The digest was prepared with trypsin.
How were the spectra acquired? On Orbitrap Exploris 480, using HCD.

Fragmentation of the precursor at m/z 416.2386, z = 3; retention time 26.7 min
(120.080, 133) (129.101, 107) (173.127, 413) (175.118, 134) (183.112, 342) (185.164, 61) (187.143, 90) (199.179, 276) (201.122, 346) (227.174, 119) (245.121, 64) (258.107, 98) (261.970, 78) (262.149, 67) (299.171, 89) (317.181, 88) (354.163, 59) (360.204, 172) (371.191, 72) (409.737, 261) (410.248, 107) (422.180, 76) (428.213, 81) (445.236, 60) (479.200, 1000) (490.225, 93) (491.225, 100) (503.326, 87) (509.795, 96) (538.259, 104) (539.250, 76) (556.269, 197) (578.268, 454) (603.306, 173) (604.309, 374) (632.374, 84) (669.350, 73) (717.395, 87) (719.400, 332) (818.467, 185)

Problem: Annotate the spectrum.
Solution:
503.33 → y4
632.37 → y5
719.40 → y6
360.20 → y6(2+)
818.47 → y7
409.74 → y7(2+)
509.80 → y9(2+)
129.10 → y1-H2O
201.12 → a2

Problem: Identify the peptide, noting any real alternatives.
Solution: EVSIVSESLRK
Certainty: near certain